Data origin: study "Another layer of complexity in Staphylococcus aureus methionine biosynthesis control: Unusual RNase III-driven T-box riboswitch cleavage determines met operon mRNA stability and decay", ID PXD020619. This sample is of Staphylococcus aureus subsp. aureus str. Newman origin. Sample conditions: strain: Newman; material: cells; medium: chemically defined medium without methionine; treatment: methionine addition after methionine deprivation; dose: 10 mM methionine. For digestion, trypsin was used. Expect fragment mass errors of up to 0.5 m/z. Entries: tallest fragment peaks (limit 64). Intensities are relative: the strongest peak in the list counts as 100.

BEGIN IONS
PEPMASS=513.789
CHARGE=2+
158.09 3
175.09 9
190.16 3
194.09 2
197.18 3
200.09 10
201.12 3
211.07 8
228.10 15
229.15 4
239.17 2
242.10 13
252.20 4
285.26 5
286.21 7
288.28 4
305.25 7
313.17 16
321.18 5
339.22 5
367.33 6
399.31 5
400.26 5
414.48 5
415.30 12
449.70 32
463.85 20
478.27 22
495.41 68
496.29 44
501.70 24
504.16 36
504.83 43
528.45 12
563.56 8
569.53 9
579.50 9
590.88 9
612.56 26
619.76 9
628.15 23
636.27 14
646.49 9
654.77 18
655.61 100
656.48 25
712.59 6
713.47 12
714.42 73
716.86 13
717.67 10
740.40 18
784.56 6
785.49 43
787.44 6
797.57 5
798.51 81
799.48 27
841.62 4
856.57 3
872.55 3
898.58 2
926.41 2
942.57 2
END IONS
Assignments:
y3 415.30
y4 528.45
y6 714.42
y7 785.49
y8 898.58
y8(2+) 449.70
b3 242.10
b4 313.17
b7 612.56
b9 872.55
a4 285.26
prec-H2O(2+) 504.83
Rank 1: GAIAGELPYK(+8.01) (prob. 0.99)
Molecular formula: C41[13C]6H75N9[15N]2O14
Explained intensity: 27%
Backbone bonds with an ion: 6 of 9
Species: Staphylococcus aureus
Precursor neutral mass: 1025.563 Da